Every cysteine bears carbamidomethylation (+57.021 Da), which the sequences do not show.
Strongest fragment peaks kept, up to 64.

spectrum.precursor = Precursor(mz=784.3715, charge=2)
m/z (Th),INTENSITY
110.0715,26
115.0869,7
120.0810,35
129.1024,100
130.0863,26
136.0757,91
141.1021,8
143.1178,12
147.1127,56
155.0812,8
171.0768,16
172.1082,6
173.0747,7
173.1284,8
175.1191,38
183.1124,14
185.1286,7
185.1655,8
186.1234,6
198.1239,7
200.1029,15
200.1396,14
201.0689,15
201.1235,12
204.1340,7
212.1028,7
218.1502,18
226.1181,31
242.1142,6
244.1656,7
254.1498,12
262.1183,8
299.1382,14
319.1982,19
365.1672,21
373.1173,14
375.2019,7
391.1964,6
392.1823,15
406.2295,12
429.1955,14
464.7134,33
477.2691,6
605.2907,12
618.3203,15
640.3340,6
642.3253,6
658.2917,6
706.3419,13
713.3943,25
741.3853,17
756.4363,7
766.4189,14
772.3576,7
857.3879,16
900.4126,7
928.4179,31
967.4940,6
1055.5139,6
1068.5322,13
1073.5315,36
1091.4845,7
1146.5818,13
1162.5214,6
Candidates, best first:
1. M[+15.9949]VGD[-18.0106]VTGAQAYASTAK: 85%
2. something unlisted: 15%
Formula: C66H106N18O24S | Measured neutral mass: 1566.728 Da | Order not shown by the fragments: M1-V5, A8-Q9
Fragment matches: {"y1": 147.1127, "y2": 218.1502, "y3": 319.1982, "y4": 406.2295, "y5": 477.2691, "y6": 640.3340, "y10": 967.4940, "y11": 1068.5322, "b7": 658.2917, "b9": 857.3879, "b10": 928.4179, "b11": 1091.4845, "b12": 1162.5214, "y1-H2O": 129.1024, "y1-NH3": 130.0863, "y2-H2O": 200.1396, "y2-NH3": 201.1235, "b2-CH4SO": 183.1124, "immonium Y": 136.0757}

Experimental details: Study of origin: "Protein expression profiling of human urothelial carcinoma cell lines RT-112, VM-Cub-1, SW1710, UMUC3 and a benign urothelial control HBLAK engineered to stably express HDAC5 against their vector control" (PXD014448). Sample species: Homo sapiens. Protein digestion was performed with trypsin. The fragmentation method was HCD, and the measurements were made on Q Exactive.